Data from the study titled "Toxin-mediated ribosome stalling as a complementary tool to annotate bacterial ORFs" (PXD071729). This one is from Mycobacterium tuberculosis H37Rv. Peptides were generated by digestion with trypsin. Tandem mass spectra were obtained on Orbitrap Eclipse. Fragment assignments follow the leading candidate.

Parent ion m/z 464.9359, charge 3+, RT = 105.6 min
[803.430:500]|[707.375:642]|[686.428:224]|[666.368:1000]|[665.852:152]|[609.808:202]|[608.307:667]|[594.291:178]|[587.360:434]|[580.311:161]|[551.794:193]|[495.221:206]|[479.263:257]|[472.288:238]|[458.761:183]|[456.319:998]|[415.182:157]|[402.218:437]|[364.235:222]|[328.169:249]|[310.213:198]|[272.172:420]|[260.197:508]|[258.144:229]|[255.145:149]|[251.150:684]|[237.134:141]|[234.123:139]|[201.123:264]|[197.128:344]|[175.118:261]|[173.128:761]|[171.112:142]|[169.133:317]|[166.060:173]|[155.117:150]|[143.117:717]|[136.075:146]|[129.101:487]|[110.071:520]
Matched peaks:
260.197,y2
456.319,y4
587.360,y5
686.428,y6
251.150,b2
364.235,b3
479.263,b4
608.307,b5
707.375,b6
129.101,y1-H2O
580.311,a5
310.213,internal PVL
328.169,internal VMP
495.221,internal HLDE
110.071,imm. H
Candidates:
1) IHLDEVVMPVLK [99%]
PTMs: none; Backbone bonds with an ion: 8 of 11; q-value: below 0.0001; Species: Mycobacterium tuberculosis; Precursor neutral mass: 1391.786 Da
Further peaks fit a co-eluting peptide: GLSIGVLDADIHGHSIPR (4+), giving b2 171.112, y1 175.118, b3 258.144, y2 272.172, y4 472.288, y6 666.368, y7 803.430